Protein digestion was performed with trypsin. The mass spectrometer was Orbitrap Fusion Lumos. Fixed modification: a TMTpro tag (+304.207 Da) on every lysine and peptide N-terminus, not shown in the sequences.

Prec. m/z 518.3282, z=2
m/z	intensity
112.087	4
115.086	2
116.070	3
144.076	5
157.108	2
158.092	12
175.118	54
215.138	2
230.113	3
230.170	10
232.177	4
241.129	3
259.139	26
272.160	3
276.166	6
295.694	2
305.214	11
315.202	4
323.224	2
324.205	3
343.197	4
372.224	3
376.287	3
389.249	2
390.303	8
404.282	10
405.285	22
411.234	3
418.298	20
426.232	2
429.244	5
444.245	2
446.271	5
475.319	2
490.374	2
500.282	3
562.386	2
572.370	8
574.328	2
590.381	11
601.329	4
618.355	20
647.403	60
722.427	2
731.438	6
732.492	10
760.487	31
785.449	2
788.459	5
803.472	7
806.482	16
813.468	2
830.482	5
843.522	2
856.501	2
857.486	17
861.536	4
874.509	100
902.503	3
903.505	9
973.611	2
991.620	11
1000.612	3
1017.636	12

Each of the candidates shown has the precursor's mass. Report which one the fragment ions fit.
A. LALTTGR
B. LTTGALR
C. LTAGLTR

Chosen: C (LTAGLTR). b and y ions matched in the spectrum: 4 for A, 4 for B and 10 for C.

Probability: 98%
Peak annotations:
y1	175.12
y2	276.17
y3	389.25
y4	446.27
y6	618.36
b1	418.30
b3	590.38
b4	647.40
b5	760.49
b6	861.54
y1-H2O	157.11
y1-NH3	158.09
y2-NH3	259.14
y3-NH3	372.22
y4-NH3	429.24
y5-NH3	500.28
y6-NH3	601.33
b3-H2O	572.37
b6-H2O	843.52
a1	390.30
a3	562.39
a5	732.49
int. LT	215.14
int. TAG	230.11
int. GLT	272.16
int. TAGL	343.20
imm R-NH3	112.09
intact tag	305.21